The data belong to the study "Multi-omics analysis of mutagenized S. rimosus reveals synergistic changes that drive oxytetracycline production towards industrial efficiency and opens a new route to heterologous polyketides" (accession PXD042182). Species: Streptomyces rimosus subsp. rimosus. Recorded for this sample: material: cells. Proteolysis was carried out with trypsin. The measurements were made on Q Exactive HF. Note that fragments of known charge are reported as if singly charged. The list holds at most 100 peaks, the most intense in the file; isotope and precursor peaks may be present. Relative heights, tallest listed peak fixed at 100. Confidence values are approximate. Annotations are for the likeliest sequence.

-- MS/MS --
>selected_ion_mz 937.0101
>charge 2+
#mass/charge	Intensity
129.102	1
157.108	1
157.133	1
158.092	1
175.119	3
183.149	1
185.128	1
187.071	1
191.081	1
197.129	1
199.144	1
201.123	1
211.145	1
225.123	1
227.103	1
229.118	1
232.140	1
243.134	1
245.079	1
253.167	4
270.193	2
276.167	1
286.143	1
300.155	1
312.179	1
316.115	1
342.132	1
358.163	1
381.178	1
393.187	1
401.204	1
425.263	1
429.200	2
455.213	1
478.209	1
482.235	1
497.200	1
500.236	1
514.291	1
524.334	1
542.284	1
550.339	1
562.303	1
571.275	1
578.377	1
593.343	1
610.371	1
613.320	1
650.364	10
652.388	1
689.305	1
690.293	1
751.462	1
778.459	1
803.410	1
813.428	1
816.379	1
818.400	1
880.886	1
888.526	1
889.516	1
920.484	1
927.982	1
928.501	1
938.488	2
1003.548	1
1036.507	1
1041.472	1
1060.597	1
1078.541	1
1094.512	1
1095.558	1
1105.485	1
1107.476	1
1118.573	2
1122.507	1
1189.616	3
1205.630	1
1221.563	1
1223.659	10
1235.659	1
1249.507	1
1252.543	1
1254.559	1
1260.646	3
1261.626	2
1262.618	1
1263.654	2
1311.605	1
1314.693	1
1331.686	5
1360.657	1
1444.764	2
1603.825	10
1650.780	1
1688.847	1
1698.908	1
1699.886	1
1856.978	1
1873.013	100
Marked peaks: y1 +R = 175.119; y2 +G = 232.140; y6 = 610.371; y8 +PA = 778.459; y11 +PGQ = 1060.597; y12 +Y = 1223.659; y16 = 1603.825; b2 +LR = 270.193; b6 = 650.364; b7 +Y = 813.428; b10 +PGQ = 1095.558; b12 +PA = 1263.654; b17 = 1698.908; y1-H2O = 157.108; y1-NH3 = 158.092; y6-NH3 = 593.343; b2-NH3 = 253.167; b10-NH3 = 1078.541; a12 = 1235.659; p-NH3++ = 928.501; p = 1873.013; internal-PPAD = 381.178
Suggested sequence: LRPPADYPGQPAPPLAGR
Certainty: 0.90
Mods: none; Theoretical neutral mass: 1872.0006 Da; Error: +2.7 ppm; Share of listed intensity explained: 72%; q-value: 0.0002; Residues whose order the peaks leave open: L1-R2, P3-D6, P8-Q10, P11-A12, P13-A16